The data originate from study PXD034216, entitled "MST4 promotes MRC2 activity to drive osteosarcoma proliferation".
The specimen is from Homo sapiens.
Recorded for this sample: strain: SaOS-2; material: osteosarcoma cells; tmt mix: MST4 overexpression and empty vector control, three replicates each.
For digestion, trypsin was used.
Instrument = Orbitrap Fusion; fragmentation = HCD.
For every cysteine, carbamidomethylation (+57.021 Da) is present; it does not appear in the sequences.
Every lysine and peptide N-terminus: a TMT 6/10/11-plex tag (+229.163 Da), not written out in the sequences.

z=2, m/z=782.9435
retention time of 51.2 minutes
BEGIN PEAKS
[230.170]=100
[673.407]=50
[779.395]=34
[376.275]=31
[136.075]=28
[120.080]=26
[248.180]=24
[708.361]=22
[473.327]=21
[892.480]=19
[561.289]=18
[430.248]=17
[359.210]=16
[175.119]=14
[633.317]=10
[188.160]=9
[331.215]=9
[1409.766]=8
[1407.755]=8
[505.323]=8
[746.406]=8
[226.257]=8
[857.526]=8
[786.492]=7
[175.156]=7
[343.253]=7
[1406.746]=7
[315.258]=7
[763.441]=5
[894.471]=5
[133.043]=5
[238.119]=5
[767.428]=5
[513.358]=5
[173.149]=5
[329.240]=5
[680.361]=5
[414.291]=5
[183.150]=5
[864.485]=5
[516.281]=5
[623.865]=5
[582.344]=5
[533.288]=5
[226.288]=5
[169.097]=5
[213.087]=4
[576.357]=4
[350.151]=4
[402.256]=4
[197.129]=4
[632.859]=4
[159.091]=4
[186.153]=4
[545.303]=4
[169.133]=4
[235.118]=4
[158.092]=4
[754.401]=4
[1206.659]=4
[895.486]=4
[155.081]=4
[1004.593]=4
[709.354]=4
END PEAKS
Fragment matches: cleaved tag at 230.170, y4 at 673.407, b5 at 779.395, y1 at 376.275, immonium F at 120.080, b4 at 708.361, b6 at 892.480, b3 at 561.289, b2 at 430.248, b1 at 359.210, a1 at 331.215, y2 at 505.323, y6 at 857.526, y5 at 786.492, a4 at 680.361, a6 at 864.485, a3 at 533.288, PA internal at 169.097, y3 at 576.357, AMF internal at 350.151, a2 at 402.256, y9 at 1206.659, y7 at 1004.593
Plausible peptides:
#1 EAMFALPAEK - high
PTMs: only the fixed ones; Chemical formula: C66[13C]8H119N13[15N]2O19S; Error: -0.8 ppm; Bonds covered: 9 of 9; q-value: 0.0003; Protein match: Disheveled-associated activator of morphogenesis 1 (DAAM1, Q9Y4D1); Position in protein: 72-81; Species: Homo sapiens; Precursor neutral mass: 1563.872 Da; Residues whose order the peaks leave open: none